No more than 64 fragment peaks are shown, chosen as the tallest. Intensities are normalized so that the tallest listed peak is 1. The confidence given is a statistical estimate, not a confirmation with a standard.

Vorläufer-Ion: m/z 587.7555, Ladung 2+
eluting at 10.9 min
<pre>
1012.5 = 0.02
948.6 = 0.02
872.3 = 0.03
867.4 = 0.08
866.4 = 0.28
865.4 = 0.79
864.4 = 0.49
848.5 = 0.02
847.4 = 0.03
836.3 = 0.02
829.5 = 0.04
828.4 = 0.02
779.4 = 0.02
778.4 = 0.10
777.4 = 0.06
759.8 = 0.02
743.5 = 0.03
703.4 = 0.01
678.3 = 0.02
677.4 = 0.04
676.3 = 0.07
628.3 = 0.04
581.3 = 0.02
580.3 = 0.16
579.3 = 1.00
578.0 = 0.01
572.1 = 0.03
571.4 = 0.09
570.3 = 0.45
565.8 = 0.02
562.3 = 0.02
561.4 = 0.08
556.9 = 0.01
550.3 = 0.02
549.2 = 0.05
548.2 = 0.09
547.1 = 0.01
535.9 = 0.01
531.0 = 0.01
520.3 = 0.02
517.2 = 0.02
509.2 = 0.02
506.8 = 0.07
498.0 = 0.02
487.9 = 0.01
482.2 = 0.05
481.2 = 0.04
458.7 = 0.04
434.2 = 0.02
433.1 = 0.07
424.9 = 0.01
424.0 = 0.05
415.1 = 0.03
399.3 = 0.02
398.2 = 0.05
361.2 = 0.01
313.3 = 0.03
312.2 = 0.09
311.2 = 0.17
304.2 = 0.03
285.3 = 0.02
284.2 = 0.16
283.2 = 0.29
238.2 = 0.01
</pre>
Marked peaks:
y7: 864.4
a2: 283.2
b2: 311.2
y4: 548.2
y5: 676.3
y6: 777.4
b3: 398.2
b4-H2O: 481.2
y2: 304.2
y7-NH3: 847.4
Ranked matches:
1. YFSTQDEER (firm, 99%)
Mods: none
Chemical formula: C50H71N13O20
Intensity explained: 23%
Bond coverage: 5 of 8
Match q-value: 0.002
From protein: Cullin-like_protein-like_protein (LINF_240029100, A0A6L0XQK8)
Residues: 243-251
Species: Leishmania infantum
Precursor neutral mass: 1173.496 Da
Stretches of unproven order: Y1-F2, D6-E7, E8-R9

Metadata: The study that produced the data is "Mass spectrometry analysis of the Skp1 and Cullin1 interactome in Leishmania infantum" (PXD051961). organism=Leishmania infantum. Conditions of this sample: material: promastigote cells; genotype: 3xmyc-mCherry::SKP1 tagged; treatment: anti-myc pull-down, bait SKP1; extract: anti-myc immunoprecipitate, on-bead tryptic digest. Protease: trypsin. Spectra from LTQ Orbitrap Velos, fragmentation method CID. Fragment m/z values are accurate only to about 0.5.